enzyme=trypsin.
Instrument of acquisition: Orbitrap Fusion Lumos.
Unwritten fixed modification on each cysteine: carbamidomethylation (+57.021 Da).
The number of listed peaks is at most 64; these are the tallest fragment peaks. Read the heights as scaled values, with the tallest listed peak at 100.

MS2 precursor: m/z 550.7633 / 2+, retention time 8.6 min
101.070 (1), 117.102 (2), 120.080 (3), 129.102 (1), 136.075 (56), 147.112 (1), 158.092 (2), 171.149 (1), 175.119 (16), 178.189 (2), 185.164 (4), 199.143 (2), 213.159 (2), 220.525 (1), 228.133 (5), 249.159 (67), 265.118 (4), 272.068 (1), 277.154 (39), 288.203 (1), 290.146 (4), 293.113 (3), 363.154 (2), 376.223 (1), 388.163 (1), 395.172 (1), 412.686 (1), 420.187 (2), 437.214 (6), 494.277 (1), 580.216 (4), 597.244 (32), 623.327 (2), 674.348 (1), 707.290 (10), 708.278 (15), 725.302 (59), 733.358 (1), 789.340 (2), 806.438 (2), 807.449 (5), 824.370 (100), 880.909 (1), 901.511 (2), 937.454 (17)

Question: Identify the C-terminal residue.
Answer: Residue: arginine (R).

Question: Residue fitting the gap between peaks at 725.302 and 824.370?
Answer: Spacing 99.068 -> valine (V), residue mass 99.068.

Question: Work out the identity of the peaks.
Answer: imm. Q (101.070) | imm. F (120.080) | imm. Y (136.075) | y1-NH3 (158.092) | y1 (175.119) | internal LV-CO (185.164) | internal LV (213.159) | internal VQ (228.133) | a2 (249.159) | b2 (277.154) | y2 (290.146) | y5++ (363.154) | b3 (376.223) | internal VQC (388.163) | y6++ (412.686) | y3-NH3 (420.187) | y3 (437.214) | y4-NH3 (580.216) | y4 (597.244) | y5-H2O (707.290) | y5-NH3 (708.278) | y5 (725.302) | y6 (824.370) | y7 (937.454)

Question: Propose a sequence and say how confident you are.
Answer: YLVQCFDR 0.99